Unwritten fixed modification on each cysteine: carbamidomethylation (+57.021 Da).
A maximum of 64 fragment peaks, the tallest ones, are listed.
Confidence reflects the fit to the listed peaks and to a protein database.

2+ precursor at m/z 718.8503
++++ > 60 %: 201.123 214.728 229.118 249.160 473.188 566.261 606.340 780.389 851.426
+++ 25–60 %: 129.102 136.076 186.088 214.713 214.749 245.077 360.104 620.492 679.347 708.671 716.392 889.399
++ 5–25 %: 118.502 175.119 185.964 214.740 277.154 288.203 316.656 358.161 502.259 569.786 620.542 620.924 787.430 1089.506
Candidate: LDEDLATLGQM(ox)SK - 0.99
Mods: oxidation on M11 | Formula: C59H101N15O24S | Precursor error: -0.3 ppm | From protein: Rho guanine nucleotide exchange factor 17 (Arhgef17, Q80U35) | Precursor neutral mass: 1435.686 Da
Ion assignments: 566.261 = y5, 679.347 = y6, 780.389 = y7, 851.426 = y8, 229.118 = b2, 358.161 = b3, 473.188 = b4, 129.102 = y1-H2O, 502.259 = y5-CH4SO, 716.392 = y7-CH4SO, 787.430 = y8-CH4SO, 201.123 = a2, 360.104 = internal-DED

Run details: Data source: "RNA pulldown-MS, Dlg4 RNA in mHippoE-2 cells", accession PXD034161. The sample was taken from Mus musculus. Conditions of this sample: strain: mHippoE-2; material: hippocampal cell line lysate; extract: RNA pulldown, streptavidin-agarose, biotin elution. The proteins underwent trypsin digestion. Instrument used: Q Exactive HF.